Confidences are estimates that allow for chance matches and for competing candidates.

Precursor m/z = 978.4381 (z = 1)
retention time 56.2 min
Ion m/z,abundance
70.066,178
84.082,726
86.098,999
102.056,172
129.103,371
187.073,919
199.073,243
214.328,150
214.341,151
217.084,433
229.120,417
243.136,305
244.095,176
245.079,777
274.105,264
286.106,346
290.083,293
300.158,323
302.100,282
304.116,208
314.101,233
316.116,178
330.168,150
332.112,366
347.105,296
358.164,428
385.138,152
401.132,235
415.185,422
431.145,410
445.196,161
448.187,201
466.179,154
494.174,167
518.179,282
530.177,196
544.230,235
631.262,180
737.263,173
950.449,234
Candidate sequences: {"GEIDESSEL": 0.99}
Modified residues: none | Molecular formula: C39H63N9O20 | Theoretical neutral mass: 977.4189 Da | Matched intensity: 43% | Residues whose order the peaks leave open: G1-E2, S7-L9
Peak annotations:
86.098	Imm-L/I
187.073	b2
358.164	EID internal
415.185	b4
332.112	DES internal
286.106	ESS-H2O internal
300.158	b3
243.136	y2-H2O
544.230	b5
314.101	DES-H2O internal
304.116	ESS internal
631.262	b6
102.056	Imm-E
445.196	IDES internal
330.168	y3-H2O

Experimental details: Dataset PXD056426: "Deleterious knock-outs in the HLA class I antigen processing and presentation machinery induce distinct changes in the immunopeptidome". The sample under study is from Homo sapiens. HLA-I complexes immunoprecipitated with cross-linked W6/32 antibody from 10^8 cells, C18 desalting, iRT spike-in; Easy-nLC 1200 with 450 mm C18 column, 120 min gradient, Q Exactive HF-X, DDA Top20 and DIA. Sample conditions: strain: HAP1; material: cultured cells; extract: HLA class I immunopeptides (W6/32 immunoprecipitation). The experiment did not involve protease digestion of the sample. Which fragmentation method? HCD.